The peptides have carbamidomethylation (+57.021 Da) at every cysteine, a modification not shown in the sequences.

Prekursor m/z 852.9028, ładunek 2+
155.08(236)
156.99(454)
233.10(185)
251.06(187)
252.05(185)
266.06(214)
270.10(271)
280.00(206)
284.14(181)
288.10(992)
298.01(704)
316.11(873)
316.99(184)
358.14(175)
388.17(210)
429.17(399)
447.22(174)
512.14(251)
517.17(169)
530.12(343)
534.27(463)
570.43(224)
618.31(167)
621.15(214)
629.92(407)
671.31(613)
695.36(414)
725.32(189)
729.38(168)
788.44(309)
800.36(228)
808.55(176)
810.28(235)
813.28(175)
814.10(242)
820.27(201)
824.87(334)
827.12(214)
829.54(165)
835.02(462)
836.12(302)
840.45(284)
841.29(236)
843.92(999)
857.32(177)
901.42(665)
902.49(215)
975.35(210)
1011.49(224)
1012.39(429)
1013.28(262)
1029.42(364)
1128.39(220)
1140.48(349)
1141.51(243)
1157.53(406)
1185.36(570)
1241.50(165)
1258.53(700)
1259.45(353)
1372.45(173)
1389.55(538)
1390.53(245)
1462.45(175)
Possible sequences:
- EWMTQQTEHNK(+8)EK(+8) (near certain, 99%)
Modifications: a heavy SILAC label on K11 and a heavy SILAC label on K13; Formula: C59[13C]12H109N17[15N]4O25S; Matched intensity: 57%; Bonds covered: 11 of 12; Source protein: ATP-dependent RNA helicase SUPV3L1, mitochondrial (SUPV3L1, Q8IYB8); Position in protein: 754-766; Observed mass: 1703.791 Da; Order not fixed by the main ion series: N10-K11
Fragment assignments: y1 = 155.08, y2-H2O = 266.06, y2 = 284.14, a2 = 288.10, b2-H2O = 298.01, b2 = 316.11, b3-H2O = 429.17, b3 = 447.22, y4-NH3 = 517.17, b4-H2O = 530.12, y4 = 534.27, y9-H2O++ = 570.43, y10++ = 629.92, y5 = 671.31, y11++ = 695.36, y12++ = 788.44, y6 = 800.36, p-H2O++ = 843.92, y7 = 901.42, y7 M+1 = 902.49, y8-H2O = 1011.49, y8 = 1029.42, y9 = 1157.53, y10-NH3 = 1241.50, y10 = 1258.53, y10 M+1 = 1259.45, y11 = 1389.55, y11 M+1 = 1390.53

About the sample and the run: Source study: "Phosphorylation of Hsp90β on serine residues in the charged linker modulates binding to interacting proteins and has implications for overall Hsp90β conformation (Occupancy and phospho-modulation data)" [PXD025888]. Origin (species): Homo sapiens. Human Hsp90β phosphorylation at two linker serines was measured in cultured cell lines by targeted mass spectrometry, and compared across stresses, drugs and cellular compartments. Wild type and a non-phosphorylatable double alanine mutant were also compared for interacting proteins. The instrument in this experiment was Orbitrap Fusion. MS2 resolution: low (0.5 m/z tolerance).